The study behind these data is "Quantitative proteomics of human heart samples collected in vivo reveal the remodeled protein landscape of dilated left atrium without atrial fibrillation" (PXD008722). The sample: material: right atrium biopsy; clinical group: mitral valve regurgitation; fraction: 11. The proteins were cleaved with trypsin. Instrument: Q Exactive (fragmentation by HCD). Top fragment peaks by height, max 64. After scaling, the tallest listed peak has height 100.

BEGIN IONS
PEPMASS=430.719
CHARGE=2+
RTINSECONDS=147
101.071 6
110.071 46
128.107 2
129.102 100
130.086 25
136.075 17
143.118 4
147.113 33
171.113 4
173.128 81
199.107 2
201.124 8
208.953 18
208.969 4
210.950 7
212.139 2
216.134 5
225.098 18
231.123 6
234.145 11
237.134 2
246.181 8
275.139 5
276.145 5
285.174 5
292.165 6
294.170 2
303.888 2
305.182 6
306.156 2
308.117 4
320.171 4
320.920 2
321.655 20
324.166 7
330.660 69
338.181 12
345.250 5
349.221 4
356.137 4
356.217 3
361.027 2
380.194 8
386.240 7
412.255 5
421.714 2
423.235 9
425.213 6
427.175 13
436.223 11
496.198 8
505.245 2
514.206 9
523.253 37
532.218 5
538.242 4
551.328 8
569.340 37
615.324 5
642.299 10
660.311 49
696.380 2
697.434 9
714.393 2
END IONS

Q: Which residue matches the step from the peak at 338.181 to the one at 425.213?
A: Between the peaks lies a gap of 87.032, matching serine (S), for which the residue mass is 87.032.

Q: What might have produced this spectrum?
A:
1. TVHSMASK (confident)

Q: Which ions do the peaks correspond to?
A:
110.071 H immonium
129.102 y1-H2O
130.086 y1-NH3
147.113 y1
173.128 a2
201.124 b2
216.134 y2-H2O
225.098 int HS
234.145 y2
237.134 int VH
305.182 y3
306.156 int VHS-H2O
320.171 b3-H2O
321.655 y6-H2O^2
324.166 int VHS
330.660 y6^2
338.181 b3
356.137 int HSM
380.194 y7^2
421.714 prec-H2O^2
425.213 b4
427.175 int HSMA
436.223 y4
505.245 y5-H2O
523.253 y5
538.242 b5-H2O
642.299 y6-H2O
660.311 y6